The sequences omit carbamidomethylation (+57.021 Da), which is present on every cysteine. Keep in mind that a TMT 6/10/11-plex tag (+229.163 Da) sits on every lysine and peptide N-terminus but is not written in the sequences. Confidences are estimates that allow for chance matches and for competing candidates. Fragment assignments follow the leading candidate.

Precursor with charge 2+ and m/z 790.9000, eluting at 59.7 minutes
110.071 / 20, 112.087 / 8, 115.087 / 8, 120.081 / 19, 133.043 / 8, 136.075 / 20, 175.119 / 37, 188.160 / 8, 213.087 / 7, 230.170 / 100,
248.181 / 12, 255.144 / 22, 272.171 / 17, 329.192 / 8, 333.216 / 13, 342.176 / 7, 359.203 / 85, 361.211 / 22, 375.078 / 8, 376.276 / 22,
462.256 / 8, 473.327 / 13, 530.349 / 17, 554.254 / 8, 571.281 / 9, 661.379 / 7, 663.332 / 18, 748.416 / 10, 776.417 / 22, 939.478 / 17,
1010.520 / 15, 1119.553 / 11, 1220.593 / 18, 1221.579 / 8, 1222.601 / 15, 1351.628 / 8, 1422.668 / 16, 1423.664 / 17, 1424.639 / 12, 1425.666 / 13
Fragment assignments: [(230.170, "whole tag"), (359.203, "y3"), (175.119, "y1"), (776.417, "b6"), (255.144, "y2-NH3"), (361.211, "b1"), (136.075, "imm Y"), (1220.593, "y12"), (663.332, "b5"), (939.478, "b7"), (272.171, "y2"), (1222.601, "b10"), (1010.520, "b8"), (333.216, "a1"), (1119.553, "y11"), (748.416, "a6"), (571.281, "y5"), (462.256, "b2"), (554.254, "y5-NH3"), (112.087, "imm R-NH3"), (342.176, "y3-NH3"), (213.087, "internal PD")]
Potential peptides:
- MTGSGIYAPDSPR | 99%
Modified residues: only the fixed ones
Chemical formula: C65[13C]4H110N17[15N]O22S
Monoisotopic mass: 1579.7867 Da
Cleavages seen: 9 of 12
Organism: Bos taurus
Measured neutral mass: 1579.785 Da

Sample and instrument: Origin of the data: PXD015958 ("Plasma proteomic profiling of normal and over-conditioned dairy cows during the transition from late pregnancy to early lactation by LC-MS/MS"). The sample derives from Bos taurus. Sample details: strain: Holstein; material: blood plasma. Protease: trypsin. MS used: Q Exactive Plus.